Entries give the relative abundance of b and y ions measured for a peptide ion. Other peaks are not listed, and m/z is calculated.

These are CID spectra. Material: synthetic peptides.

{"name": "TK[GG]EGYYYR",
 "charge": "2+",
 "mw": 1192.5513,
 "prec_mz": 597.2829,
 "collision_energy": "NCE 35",
 "mz_array": [175.119, 338.182, 344.193, 473.235, 501.246, 530.257, 546.759, 664.309, 693.320, 721.330, 850.373, 856.384, 1019.447],
 "intensity_array": [1.0, 7.0, 24.0, 20.0, 15.0, 3.0, 17.0, 4.0, 7.0, 45.0, 100.0, 5.0, 4.0],
 "annotation": ["y1", "y2", "b2", "b3", "y3", "b4", "y7^2", "y4", "b5", "y5", "y6", "b6", "b7"]}

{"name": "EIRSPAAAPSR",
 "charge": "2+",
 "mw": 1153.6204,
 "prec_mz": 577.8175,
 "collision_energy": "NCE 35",
 "mz_array": [175.119, 359.204, 399.235, 430.241, 456.754, 486.267, 501.278, 513.296, 669.368, 725.394, 756.400, 796.431, 980.516],
 "intensity_array": [2.0, 4.0, 4.0, 3.0, 2.0, 2.0, 3.0, 100.0, 10.0, 2.0, 10.0, 9.0, 3.0],
 "annotation": ["y1", "y3", "b3", "y4", "y9^2", "b4", "y5", "y10^2", "y7", "b7", "y8", "b8", "b10"]}

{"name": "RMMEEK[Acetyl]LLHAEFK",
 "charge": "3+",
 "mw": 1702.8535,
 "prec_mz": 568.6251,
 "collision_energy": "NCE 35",
 "mz_array": [288.149, 294.181, 316.164, 372.706, 419.189, 423.224, 424.194, 429.248, 480.736, 494.261, 514.300, 537.278, 548.232, 605.807, 631.320, 641.326, 643.343, 677.275, 705.847, 708.863, 744.404, 774.383, 779.381, 847.380, 857.488, 960.464, 1073.548],
 "intensity_array": [2.0, 23.0, 4.0, 4.0, 3.0, 4.0, 5.0, 2.0, 4.0, 11.0, 6.0, 9.0, 9.0, 12.0, 15.0, 12.0, 2.0, 6.0, 100.0, 2.0, 14.0, 1.0, 25.0, 10.0, 8.0, 7.0, 8.0],
 "annotation": ["b2", "y2", "y5^2", "y6^2", "b3", "y3", "b6^2", "y7^2", "b7^2", "y4", "y8^2", "b8^2", "b4", "b9^2", "y5", "b10^2", "y10^2", "b5", "b11^2", "y11^2", "y6", "y12^2", "b12^2", "b6", "y7", "b7", "b8"]}

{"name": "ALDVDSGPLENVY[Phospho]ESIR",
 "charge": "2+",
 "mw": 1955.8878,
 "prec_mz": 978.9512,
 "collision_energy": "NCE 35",
 "mz_array": [300.155, 375.235, 399.224, 504.278, 514.251, 545.234, 601.283, 601.776, 650.303, 658.304, 678.813, 722.329, 747.307, 755.357, 779.843, 829.377, 846.376, 868.441, 886.891, 943.433, 960.419, 997.484, 1089.461, 1111.527, 1202.545, 1210.595, 1299.598, 1356.620, 1443.652, 1453.625, 1558.678, 1582.667, 1669.699, 1782.783],
 "intensity_array": [4.0, 7.0, 4.0, 8.0, 9.0, 3.0, 6.0, 5.0, 6.0, 10.0, 3.0, 8.0, 36.0, 2.0, 11.0, 14.0, 14.0, 12.0, 12.0, 12.0, 100.0, 11.0, 18.0, 5.0, 4.0, 20.0, 62.0, 38.0, 36.0, 9.0, 29.0, 5.0, 1.0, 4.0],
 "annotation": ["b3", "y3", "b4", "y4", "b5", "y8^2", "b6", "y9^2", "y10^2", "b7", "y11^2", "y12^2", "y5", "b8", "y13^2", "y14^2", "y6", "b9", "y15^2", "y16^2", "y7", "b10", "y8", "b11", "y9", "b12", "y10", "y11", "y12", "b13", "y13", "b14", "b15", "b16"]}

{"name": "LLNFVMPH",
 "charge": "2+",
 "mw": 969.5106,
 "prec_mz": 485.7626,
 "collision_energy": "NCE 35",
 "mz_array": [156.077, 227.175, 242.123, 253.130, 315.657, 341.218, 372.679, 384.170, 429.221, 587.355, 630.307, 718.396, 744.350, 857.434],
 "intensity_array": [6.0, 38.0, 1.0, 38.0, 2.0, 21.0, 17.0, 41.0, 20.0, 27.0, 24.0, 7.0, 100.0, 3.0],
 "annotation": ["y1", "b2", "y4^2", "y2", "y5^2", "b3", "y6^2", "y3", "y7^2", "b5", "y5", "b6", "y6", "y7"]}

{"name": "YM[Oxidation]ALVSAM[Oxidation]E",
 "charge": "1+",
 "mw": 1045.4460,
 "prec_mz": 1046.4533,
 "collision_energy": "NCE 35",
 "mz_array": [295.096, 311.106, 366.133, 382.143, 453.165, 495.227, 552.233, 594.296, 665.317, 681.328, 736.355, 752.365, 883.390, 899.400],
 "intensity_array": [2.0, 3.0, 2.0, 18.0, 26.0, 21.0, 49.0, 100.0, 19.0, 28.0, 34.0, 67.0, 6.0, 66.0],
 "annotation": ["y2", "b2", "y3", "b3", "y4", "b4", "y5", "b5", "y6", "b6", "y7", "b7", "y8", "b8"]}

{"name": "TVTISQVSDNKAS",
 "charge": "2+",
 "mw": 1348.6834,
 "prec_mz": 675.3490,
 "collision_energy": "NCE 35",
 "mz_array": [201.123, 302.171, 305.182, 415.255, 419.225, 468.225, 502.287, 534.252, 575.291, 587.309, 621.284, 622.828, 624.825, 630.346, 720.352, 729.414, 816.446, 848.411, 931.473, 935.443, 1045.516, 1048.527, 1149.575, 1173.611, 1244.648],
 "intensity_array": [4.0, 8.0, 5.0, 8.0, 5.0, 4.0, 4.0, 13.0, 22.0, 53.0, 54.0, 100.0, 3.0, 12.0, 14.0, 30.0, 9.0, 7.0, 8.0, 32.0, 12.0, 8.0, 28.0, 20.0, 2.0],
 "annotation": ["b2", "b3", "y3", "b4", "y4", "y9^2", "b5", "y5", "y11^2", "b11^2", "y6", "b12^2", "y12^2", "b6", "y7", "b7", "b8", "y8", "b9", "y9", "b10", "y10", "y11", "b11", "b12"]}